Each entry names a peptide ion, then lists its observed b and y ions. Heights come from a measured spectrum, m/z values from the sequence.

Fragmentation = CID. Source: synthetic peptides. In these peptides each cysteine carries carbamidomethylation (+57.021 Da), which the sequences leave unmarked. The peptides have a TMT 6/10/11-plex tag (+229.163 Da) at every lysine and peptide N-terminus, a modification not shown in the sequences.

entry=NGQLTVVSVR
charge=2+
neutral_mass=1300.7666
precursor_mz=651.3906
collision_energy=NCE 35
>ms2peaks
(274.187 | 1.5) (y2)
(344.213 | 18.9) (b1)
(361.219 | 6.8) (y3)
(387.248 | 2.3) (y7^2)
(401.235 | 6.1) (b2)
(451.277 | 1.5) (y8^2)
(460.288 | 5.3) (y4)
(529.293 | 20.5) (b3)
(559.356 | 6.1) (y5)
(642.377 | 100.0) (b4)
(660.404 | 9.9) (y6)
(743.425 | 22.7) (b5)
(773.488 | 16.7) (y7)
(842.493 | 34.1) (b6)
(901.547 | 9.9) (y8)
(941.562 | 30.3) (b7)
(958.568 | 24.2) (y9)
(1028.594 | 15.9) (b8)
(1127.662 | 4.5) (b9)

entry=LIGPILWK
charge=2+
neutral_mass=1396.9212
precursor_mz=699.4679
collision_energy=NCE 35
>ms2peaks
(343.254 | 72.3) (b1)
(376.276 | 45.8) (y1)
(443.292 | 3.6) (y5^2)
(456.338 | 61.4) (b2)
(471.802 | 15.7) (y6^2)
(513.360 | 48.2) (b3)
(528.344 | 4.8) (y7^2)
(562.355 | 54.2) (y2)
(610.413 | 4.8) (b4)
(675.439 | 38.5) (y3)
(723.497 | 25.3) (b5)
(788.523 | 6.0) (y4)
(836.581 | 36.1) (b6)
(885.576 | 53.0) (y5)
(942.597 | 100.0) (y6)
(1022.660 | 19.3) (b7)
(1055.682 | 66.3) (y7)

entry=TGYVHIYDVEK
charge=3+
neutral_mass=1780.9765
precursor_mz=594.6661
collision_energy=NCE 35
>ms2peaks
(376.276 | 12.0) (y1)
(394.219 | 100.0) (b5^2)
(441.742 | 1.0) (y5^2)
(450.761 | 36.0) (b6^2)
(498.284 | 2.0) (y6^2)
(505.318 | 29.0) (y2)
(532.292 | 18.0) (b7^2)
(551.303 | 7.0) (b3)
(566.814 | 5.0) (y7^2)
(604.387 | 16.0) (y3)
(616.348 | 1.0) (y8^2)
(639.340 | 17.0) (b9^2)
(650.371 | 40.0) (b4)
(703.861 | 11.0) (b10^2)
(719.414 | 27.0) (y4)
(787.430 | 16.0) (b5)
(882.477 | 41.0) (y5)
(900.514 | 2.0) (b6)
(995.561 | 6.0) (y6)